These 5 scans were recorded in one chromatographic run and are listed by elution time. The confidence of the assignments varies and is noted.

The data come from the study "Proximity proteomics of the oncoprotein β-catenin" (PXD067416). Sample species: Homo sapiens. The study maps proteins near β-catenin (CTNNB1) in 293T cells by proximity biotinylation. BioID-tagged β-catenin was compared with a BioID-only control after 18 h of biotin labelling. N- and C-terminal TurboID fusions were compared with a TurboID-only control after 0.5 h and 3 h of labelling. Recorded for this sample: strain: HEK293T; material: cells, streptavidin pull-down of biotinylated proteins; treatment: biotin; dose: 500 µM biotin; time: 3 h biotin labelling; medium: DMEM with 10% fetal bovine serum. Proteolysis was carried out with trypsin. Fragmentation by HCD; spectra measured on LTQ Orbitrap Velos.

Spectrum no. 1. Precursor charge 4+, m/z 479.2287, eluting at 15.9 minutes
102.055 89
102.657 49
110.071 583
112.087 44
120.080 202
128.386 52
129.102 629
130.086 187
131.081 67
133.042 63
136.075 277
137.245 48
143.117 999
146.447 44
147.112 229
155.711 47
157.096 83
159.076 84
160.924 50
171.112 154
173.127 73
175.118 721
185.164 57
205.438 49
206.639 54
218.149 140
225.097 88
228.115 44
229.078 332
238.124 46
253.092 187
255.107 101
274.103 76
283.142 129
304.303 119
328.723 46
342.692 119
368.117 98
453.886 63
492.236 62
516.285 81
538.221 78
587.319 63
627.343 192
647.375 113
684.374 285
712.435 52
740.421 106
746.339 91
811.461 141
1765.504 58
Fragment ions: 129.102 -> y1-18; 130.086 -> y1-17; 136.075 -> imm. Y; 143.117 -> a2; 147.112 -> y1; 171.112 -> b2; 218.149 -> y2
Call: GIDIQDVSM[+15.9949]VVNYDMAK [30%]; else GIDIQDVSMVVNYDM[+15.9949]AK [25%]

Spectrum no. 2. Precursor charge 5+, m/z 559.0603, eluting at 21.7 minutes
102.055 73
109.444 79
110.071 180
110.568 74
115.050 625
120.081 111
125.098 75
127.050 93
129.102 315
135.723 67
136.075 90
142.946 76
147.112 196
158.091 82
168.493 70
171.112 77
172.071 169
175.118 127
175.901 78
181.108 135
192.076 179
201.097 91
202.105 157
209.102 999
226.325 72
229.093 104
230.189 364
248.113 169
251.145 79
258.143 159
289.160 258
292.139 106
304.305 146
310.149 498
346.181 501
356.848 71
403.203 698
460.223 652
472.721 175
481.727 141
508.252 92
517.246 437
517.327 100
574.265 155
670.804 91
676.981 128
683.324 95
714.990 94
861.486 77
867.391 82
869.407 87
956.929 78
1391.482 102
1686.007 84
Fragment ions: 110.071 -> imm. H; 115.050 -> internal GG; 136.075 -> imm. Y; 158.091 -> y1-17; 171.112 -> internal GI; 172.071 -> internal GGG; 175.118 -> y1; 181.108 -> a2; 202.105 -> y5^2+; 209.102 -> b2; 229.093 -> internal GGGG; 289.160 -> y3; 292.139 -> b3-18; 310.149 -> b3; 346.181 -> y4; 403.203 -> y5; 460.223 -> y6; 508.252 -> b5; 517.246 -> y7; 574.265 -> y8
Call: AHTPTPGIYMGRPTHSGGGGGGGGGGGGGGGGR [90%]
Elemental formula: C113H175N43O39S; Precursor mass error: -3.6 ppm; Matched intensity: 61%; Residues whose order the peaks leave open: A1-H2, P4-T5, P6-G25

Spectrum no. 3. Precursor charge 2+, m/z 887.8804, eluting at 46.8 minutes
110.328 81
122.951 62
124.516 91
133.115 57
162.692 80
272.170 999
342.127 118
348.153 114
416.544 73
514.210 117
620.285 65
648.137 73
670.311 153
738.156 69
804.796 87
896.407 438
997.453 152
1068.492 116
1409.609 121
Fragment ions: 272.170 -> y2; 342.127 -> internal PED; 348.153 -> b3-18; 514.210 -> internal PEDAT; 670.311 -> y6; 896.407 -> y8; 997.453 -> y9; 1068.492 -> y10; 1409.609 -> y13
Call: YTTPEDATPEPGEDPR [90%]
Elemental formula: C75H111N19O31; Precursor mass error: -13.0 ppm; Matched intensity: 76%; Residues whose order the peaks leave open: Y1-T3, P4-D6, P9-E10, P11-D14, P15-R16

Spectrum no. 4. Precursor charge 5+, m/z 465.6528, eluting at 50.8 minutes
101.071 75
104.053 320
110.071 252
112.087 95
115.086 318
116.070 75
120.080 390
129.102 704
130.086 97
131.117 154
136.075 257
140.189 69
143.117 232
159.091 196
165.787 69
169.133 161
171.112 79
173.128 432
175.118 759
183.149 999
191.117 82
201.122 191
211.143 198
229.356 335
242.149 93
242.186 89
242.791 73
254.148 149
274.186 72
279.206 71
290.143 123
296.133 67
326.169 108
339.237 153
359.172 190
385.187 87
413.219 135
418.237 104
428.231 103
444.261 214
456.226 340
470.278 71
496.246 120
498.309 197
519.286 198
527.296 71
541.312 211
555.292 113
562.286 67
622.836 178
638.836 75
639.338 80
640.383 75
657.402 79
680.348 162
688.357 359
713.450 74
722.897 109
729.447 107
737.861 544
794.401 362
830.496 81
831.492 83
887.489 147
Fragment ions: 104.053 -> imm. M; 112.087 -> imm. R-17; 175.118 -> y1; 242.186 -> b2; 290.143 -> y2; 326.169 -> internal PLD; 418.237 -> y3; 428.231 -> internal KMAP; 444.261 -> b4; 519.286 -> y4; 541.312 -> b5; 562.286 -> y15^3+; 622.836 -> y11^2+; 640.383 -> b6; 680.348 -> y12^2+; 737.861 -> y13^2+; 794.401 -> y14^2+; 887.489 -> y8
Call: LKMAPVPLDDSNRPASLTKDR [99%]
Elemental formula: C99H170N30O32S; Precursor mass error: -1.8 ppm; Matched intensity: 31%; Residues whose order the peaks leave open: L1-K2, M3-A4, S11-R13, P14-L17

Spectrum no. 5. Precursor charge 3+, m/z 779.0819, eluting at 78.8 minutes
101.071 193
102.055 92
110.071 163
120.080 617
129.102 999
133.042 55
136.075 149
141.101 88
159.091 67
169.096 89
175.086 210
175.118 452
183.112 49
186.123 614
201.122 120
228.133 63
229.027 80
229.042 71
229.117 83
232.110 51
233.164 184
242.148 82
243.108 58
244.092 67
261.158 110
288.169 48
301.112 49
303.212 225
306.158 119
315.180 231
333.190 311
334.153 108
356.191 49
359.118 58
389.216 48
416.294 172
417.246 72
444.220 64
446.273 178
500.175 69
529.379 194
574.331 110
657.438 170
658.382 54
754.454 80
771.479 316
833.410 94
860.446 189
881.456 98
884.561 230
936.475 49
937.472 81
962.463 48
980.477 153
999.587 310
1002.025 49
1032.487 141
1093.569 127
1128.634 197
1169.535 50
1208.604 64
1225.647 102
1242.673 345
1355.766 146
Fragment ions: 101.071 -> imm. Q; 102.055 -> imm. E; 120.080 -> imm. F; 169.096 -> b2-17; 175.118 -> y1; 186.123 -> b2; 201.122 -> internal DL-28; 228.133 -> internal LN; 229.117 -> internal DL; 233.164 -> internal FL-28; 242.148 -> internal LQ; 243.108 -> internal NQ; 244.092 -> internal NE; 261.158 -> internal FL; 301.112 -> internal QGD; 303.212 -> y2; 315.180 -> b3-18; 333.190 -> b3; 356.191 -> internal LNQ; 359.118 -> internal NED; 389.216 -> internal FLQ; 416.294 -> y3; 446.273 -> b4; 529.379 -> y4; 574.331 -> b5; 657.438 -> y5; 754.454 -> y6-17; 771.479 -> y6; 833.410 -> b8; 881.456 -> y15^2+; 884.561 -> y7; 936.475 -> y16-18^2+; 962.463 -> b9-18; 980.477 -> b9; 999.587 -> y8; 1002.025 -> y17^2+; 1093.569 -> b10; 1128.634 -> y9; 1225.647 -> y10-17; 1242.673 -> y10; 1355.766 -> y11
Call: GKFLQGDSFLNEDLNQLIKR [99%]
Elemental formula: C104H167N29O32; Precursor mass error: -4.0 ppm; Matched intensity: 70%; Residues whose order the peaks leave open: G1-K2, G6-S8